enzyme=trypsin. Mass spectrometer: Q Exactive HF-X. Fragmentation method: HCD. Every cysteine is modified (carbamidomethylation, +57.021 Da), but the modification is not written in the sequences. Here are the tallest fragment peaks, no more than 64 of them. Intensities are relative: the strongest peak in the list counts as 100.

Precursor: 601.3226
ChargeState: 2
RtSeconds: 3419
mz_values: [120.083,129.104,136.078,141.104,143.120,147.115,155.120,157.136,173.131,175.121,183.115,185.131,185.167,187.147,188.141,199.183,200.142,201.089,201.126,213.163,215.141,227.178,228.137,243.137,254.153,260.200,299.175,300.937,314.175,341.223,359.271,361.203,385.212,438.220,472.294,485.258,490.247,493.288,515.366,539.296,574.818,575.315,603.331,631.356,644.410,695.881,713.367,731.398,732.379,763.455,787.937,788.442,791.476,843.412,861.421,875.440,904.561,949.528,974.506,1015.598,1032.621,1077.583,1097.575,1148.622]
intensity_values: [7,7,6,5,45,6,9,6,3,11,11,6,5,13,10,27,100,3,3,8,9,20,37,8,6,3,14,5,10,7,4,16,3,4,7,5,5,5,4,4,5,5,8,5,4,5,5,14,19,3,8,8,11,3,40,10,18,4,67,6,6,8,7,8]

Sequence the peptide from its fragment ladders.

In neutral form, the 2+ precursor at m/z 601.3226 has a mass of 1200.631 Da.

Starting from water plus a proton (19.018), the y series reads from the C-terminus:
y1 175.121: +156.103 = R
y2 361.203: +186.082 = W
y3 490.247: +129.044 = E
y4 603.331: +113.084 = L/I
y5 732.379: +129.048 = E
y6 861.421: +129.042 = E
y7 974.506: +113.085 = L/I
Step from the final y ion to the whole peptide (MH+): 227.13 = a gap (could be A + R, or L/I + N, or Q + V, in either order)

b series, N-terminal end first, starting from the mass of a proton (1.007):
b2 228.137: +227.130 = a gap (could be A + R, or L/I + N, or Q + V, in either order)
b3 341.223: +113.086 = L/I

Combined: <gap 227.130>LEELEWR. These steps give only the mass of each gap. Any L could be I.

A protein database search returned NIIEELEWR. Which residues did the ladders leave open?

NI accounts for the 227.130 gap (calc. 227.127).
Calculated mass 1200.614 Da; observed 1200.631 Da.

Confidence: very strong
Assigned peaks:
y1	175.121
y2	361.203
y3	490.247
y4	603.331
y5	732.379
y6	861.421
y7	974.506
b2	228.137
b3	341.223
y6-H2O	843.412
a2	200.142
int. II-CO	199.183
int. IE-CO	215.141
int. II	227.178
int. IE	243.137